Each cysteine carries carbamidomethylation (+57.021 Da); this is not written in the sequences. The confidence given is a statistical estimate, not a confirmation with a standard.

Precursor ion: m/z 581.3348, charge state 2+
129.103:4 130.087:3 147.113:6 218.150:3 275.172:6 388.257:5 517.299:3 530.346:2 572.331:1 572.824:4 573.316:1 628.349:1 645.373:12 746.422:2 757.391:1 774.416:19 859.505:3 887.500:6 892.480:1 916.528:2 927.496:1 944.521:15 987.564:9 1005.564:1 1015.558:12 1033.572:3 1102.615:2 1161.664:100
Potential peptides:
1) RIFIDELGAK (confidence 0.99)
PTMs: none | Formula: C53H88N14O15 | Calculated monoisotopic mass: 1160.6554 Da | Error: -0.3 ppm | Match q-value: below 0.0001 | Organism: Trichoplusia ni | Measured neutral mass: 1160.655 Da | Stretches of unproven order: F3-I4
Assignments: y1-H2O (129.103); y1-NH3 (130.087); y1 (147.113); y2 (218.150); y3 (275.172); y4 (388.257); y5 (517.299); b4 (530.346); precursor-H2O²⁺ (572.331); precursor-NH3²⁺ (572.824); b5-NH3 (628.349); b5 (645.373); a6 (746.422); b6-NH3 (757.391); b6 (774.416); a7 (859.505); b7 (887.500); y8 (892.480); a8 (916.528); b8-NH3 (927.496); b8 (944.521); a9 (987.564); y9 (1005.564); b9 (1015.558); precursor (1161.664)

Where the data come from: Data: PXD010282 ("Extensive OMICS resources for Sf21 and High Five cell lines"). The study covers Spodoptera frugiperda and Trichoplusia ni. Experimental condition: strain: High Five; material: cells; extract: tryptic peptides, high pH reversed-phase prefractionated; method: MaxQuant Andromeda peak list, HCD FTMS. Proteins were proteolysed with trypsin. Peaks come from MaxQuant's processed lists, in which most multiply charged fragments are given as 1+.